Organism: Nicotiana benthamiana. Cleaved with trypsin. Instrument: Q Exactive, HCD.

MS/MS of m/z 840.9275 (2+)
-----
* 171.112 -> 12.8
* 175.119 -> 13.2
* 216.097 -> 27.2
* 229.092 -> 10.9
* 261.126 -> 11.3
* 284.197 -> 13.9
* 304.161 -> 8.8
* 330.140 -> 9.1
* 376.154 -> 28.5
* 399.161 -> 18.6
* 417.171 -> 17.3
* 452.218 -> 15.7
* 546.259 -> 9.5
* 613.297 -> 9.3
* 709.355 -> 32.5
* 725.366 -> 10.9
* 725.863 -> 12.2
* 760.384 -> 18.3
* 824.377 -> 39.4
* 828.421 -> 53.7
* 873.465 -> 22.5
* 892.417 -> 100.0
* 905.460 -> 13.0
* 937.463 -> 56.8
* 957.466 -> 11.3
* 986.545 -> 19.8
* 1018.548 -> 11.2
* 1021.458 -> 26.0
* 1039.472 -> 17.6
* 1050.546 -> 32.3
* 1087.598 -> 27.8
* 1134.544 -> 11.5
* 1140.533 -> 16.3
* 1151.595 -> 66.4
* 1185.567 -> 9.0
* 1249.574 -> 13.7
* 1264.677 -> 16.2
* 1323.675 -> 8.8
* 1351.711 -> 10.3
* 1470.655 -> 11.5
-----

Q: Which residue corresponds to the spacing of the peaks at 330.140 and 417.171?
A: Gap 87.031: serine (S), residue mass 87.032.

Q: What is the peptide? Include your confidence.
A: TNNSLTIIDSGIGM(+15.99)TK
Estimated confidence: 0.99

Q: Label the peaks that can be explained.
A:
m/z 452.218: y4
m/z 709.355: y7
m/z 824.377: y8
m/z 937.463: y9
m/z 1050.546: y10
m/z 1151.595: y11
m/z 1264.677: y12
m/z 1351.711: y13
m/z 216.097: b2
m/z 330.140: b3
m/z 417.171: b4
m/z 760.384: y8-CH4SO
m/z 873.465: y9-CH4SO
m/z 986.545: y10-CH4SO
m/z 1087.598: y11-CH4SO
m/z 399.161: b4-H2O
m/z 613.297: b6-H2O
m/z 229.092: int(NN)
Probably co-isolated: AVLM(+15.99)DLEPGTM(+15.99)DSIR, 2+, precursor 840.40. Ions: b2 171.112, y1 175.119, b3 284.197, b5 546.259, y8 892.417, y9 1021.458, y10 1134.544, y11 1249.574